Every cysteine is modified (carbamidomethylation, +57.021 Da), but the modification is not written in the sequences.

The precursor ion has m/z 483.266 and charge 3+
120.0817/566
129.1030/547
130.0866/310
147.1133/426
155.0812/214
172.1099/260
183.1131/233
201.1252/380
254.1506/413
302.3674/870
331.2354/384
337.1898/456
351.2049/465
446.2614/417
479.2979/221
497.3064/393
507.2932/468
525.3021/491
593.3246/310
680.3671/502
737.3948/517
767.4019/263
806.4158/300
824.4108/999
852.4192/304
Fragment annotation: 147.1133 y1, 331.2354 y3, 446.2614 y4, 593.3246 y5, 680.3671 y6, 767.4019 y7, 824.4108 y8, 155.0812 b2, 254.1506 b3, 525.3021 b6, 129.1030 y1-H2O, 130.0866 y1-NH3, 806.4158 y8-H2O, 337.1898 b4-H2O, 507.2932 b6-H2O, 497.3064 a6, 183.1131 internal VT-H2O, 201.1252 internal VT, 120.0817 imm. F
Candidate: PGVTLGVGSSFDALK
Match confidence: 99%
Elemental formula: C65H106N16O21 | Calculated monoisotopic mass: 1446.7718 Da | Matched intensity: 75% | Cleavages seen: 10 of 14 | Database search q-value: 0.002 | Source protein: Non-selective voltage-gated ion channel 1 (POR1, P04840) | Location: 253-267 | Residues whose order the peaks leave open: P1-G2, T4-G6, A13-L14

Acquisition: Taxon: Saccharomyces cerevisiae. Sample conditions: material: isolated mitochondria; extract: digitonin-solubilised protein complexes, blue native gel slice; fraction: gel slice 113. The proteins underwent trypsin digestion. Data acquired on Orbitrap Exploris 480.